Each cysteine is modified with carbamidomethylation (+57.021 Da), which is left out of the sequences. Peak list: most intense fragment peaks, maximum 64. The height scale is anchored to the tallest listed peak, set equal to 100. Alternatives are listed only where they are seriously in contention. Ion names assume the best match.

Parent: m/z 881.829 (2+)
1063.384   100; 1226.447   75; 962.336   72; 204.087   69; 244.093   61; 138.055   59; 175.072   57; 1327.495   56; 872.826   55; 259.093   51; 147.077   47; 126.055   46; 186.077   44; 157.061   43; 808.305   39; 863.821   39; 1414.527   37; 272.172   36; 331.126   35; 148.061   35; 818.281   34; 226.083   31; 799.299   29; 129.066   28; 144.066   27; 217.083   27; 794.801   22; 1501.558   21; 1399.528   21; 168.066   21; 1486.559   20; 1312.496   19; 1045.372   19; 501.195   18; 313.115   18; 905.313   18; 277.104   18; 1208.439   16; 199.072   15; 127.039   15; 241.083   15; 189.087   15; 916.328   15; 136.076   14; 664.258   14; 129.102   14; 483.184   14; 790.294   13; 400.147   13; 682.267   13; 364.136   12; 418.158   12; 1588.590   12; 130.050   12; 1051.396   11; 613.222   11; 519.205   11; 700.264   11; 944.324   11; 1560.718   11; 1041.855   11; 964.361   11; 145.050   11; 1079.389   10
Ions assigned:
ion	m/z
y1	148.061
y2	277.104
y3	364.136
y7	818.281
y8	905.313
y9	962.336
y10	1063.384
y11	1226.447
y12	1327.495
y13	1414.527
y14	1501.558
y15	1588.590
y15²⁺	794.801
b2	175.072
b13	1312.496
b14	1399.528
b14²⁺	700.264
b15	1486.559
b16²⁺	808.305
y1-H2O	130.050
y2-H2O	259.093
y9-H2O	944.324
y10-H2O	1045.372
y11-H2O	1208.439
b2-H2O	157.061
b3-H2O	244.093
b4-H2O	331.126
b5-H2O	418.158
b6-H2O	519.205
b7-H2O	682.267
b16-H2O²⁺	799.299
a2	147.077
precursor-H2O²⁺	872.826
internal-ST	189.087
internal-SE-H2O	199.072
internal-SE	217.083
immonium Y	136.076
Best match: SSSSSTYTGSHDDSSEE
Reliability: confident
Modified residues: none
Formula: C67H99N19O37
Calculated monoisotopic mass: 1761.6449 Da
Explained intensity: 65%
From protein: Sericin 2 (Ser2, D2WL76)
Protein positions: 1742-1758
Protein's organism: Bombyx mori

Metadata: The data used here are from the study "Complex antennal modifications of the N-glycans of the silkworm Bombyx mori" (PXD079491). Sampled organism(s): Bombyx mori. Proteins were digested with trypsin. These are HCD spectra acquired on Q Exactive HF.